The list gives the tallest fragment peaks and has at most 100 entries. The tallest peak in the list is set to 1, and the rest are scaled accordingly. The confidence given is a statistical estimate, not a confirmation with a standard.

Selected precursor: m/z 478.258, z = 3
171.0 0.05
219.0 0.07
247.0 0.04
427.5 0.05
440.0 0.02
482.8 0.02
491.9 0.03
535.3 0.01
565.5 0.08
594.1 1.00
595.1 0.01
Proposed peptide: DMGFEPQIRKIV - very likely
Mods: none; Chemical formula: C64H105N17O18S; Intensity explained: 94%; Cleavages seen: 4 of 11; Source protein: ATP-dependent RNA helicase dbp2 (dbp2, P24782); Protein positions: 283-294; Precursor neutral mass: 1431.752 Da
Explained peaks: y7(2+) (427.5); y8(2+) (491.9); y9(2+) (565.5); y10(2+) (594.1); b2 (247.0); y8-18(2+) (482.8); a2 (219.0)

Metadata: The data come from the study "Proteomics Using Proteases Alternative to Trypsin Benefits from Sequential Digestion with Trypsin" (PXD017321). The sample originates from Schizosaccharomyces pombe OY26. Mass spectrometer LTQ Orbitrap Elite, fragmentation CID. Fragment m/z values are accurate only to about 0.5.